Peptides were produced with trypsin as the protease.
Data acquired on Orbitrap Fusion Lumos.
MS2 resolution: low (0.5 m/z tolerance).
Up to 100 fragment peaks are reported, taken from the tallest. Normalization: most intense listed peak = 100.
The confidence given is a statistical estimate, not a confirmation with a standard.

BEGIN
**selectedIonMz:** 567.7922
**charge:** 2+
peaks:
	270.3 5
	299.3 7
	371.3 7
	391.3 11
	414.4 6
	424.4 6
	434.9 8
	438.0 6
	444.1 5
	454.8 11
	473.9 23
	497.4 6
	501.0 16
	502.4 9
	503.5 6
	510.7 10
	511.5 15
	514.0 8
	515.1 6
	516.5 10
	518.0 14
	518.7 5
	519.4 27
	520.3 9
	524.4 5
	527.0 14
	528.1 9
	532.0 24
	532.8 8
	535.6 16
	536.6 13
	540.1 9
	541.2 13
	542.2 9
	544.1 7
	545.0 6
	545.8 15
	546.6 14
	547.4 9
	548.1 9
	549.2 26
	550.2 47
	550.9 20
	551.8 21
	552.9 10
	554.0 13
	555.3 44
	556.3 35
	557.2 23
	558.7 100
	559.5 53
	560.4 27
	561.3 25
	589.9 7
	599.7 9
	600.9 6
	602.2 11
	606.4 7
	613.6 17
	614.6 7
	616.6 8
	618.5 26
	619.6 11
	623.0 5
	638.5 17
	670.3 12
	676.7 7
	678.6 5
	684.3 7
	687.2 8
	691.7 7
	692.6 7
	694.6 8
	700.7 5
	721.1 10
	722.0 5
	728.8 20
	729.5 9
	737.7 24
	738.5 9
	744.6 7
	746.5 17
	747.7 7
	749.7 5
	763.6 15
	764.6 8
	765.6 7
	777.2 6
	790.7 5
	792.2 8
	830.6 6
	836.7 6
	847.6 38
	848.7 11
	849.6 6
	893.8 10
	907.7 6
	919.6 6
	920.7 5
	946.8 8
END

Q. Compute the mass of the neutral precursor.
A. 1133.570 Da, found by subtracting 1.00728 from the m/z and multiplying the difference by 2.

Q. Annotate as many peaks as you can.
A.
270.3	b3-H2O
371.3	b4-H2O
391.3	y3
473.9	y8 2+
502.4	y4-NH3
519.4	y4
520.3	y4 isotope
558.7	parent-H2O 2+
618.5	y5
619.6	y5 isotope
744.6	b7
746.5	y6
747.7	y6 isotope
830.6	y7-NH3
847.6	y7
848.7	y7 isotope
946.8	y8

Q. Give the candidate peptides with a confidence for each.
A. STVTQVQESR, probability 99%

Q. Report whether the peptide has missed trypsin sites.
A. No, none.

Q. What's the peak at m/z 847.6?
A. The ion y7 accounts for m/z 847.6: the last 7 residues (TQVQESR), charge 1+.